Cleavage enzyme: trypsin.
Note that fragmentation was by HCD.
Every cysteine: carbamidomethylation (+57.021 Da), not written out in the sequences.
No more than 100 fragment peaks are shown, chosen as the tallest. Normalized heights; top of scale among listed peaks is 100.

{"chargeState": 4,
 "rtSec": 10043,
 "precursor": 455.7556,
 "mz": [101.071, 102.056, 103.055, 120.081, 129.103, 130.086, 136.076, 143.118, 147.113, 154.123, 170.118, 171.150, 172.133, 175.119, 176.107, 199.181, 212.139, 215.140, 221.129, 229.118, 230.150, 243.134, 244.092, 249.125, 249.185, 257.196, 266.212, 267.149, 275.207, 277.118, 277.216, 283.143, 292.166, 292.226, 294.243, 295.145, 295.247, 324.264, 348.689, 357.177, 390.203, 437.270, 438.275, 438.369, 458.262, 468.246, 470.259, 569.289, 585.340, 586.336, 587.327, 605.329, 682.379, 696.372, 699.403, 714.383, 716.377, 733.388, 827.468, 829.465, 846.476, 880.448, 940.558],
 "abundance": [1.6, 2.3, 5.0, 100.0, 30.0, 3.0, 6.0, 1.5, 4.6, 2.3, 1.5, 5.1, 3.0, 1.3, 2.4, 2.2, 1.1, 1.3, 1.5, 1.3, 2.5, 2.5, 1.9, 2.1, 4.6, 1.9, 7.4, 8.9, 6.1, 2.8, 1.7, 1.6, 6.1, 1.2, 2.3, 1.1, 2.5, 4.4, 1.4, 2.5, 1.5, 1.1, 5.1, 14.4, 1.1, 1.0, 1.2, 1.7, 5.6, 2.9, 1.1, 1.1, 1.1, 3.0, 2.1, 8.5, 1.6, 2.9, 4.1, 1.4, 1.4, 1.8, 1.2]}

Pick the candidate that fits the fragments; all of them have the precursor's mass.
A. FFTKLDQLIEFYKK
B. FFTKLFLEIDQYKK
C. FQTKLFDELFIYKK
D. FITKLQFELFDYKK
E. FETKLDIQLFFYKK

It's A: FFTKLDQLIEFYKK. The counts of b and y ions that match are 8 for A, 4 for B, 5 for C, 3 for D and 5 for E.

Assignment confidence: 0.99
Interpreted peaks: 147.11 -> y1; 275.21 -> y2; 438.28 -> y3; 585.34 -> y4; 714.38 -> y5; 827.47 -> y6; 940.56 -> y7; 295.15 -> b2; 129.10 -> y1-H2O; 130.09 -> y1-NH3; 257.20 -> y2-H2O; 696.37 -> y5-H2O; 348.69 -> y5-H2O++; 267.15 -> a2; 212.14 -> internal-TK-H2O; 215.14 -> internal-IE-CO; 221.13 -> internal-FT-CO; 229.12 -> internal-LD; 230.15 -> internal-TK; 243.13 -> internal-IE; 244.09 -> internal-DQ; 249.13 -> internal-FT; 277.12 -> internal-EF; 292.17 -> internal-YK; 357.18 -> internal-LDQ; 390.20 -> internal-IEF; 458.26 -> internal-TKLD; 470.26 -> internal-LDQL; 101.07 -> imm Q; 102.06 -> imm E; 120.08 -> imm F; 136.08 -> imm Y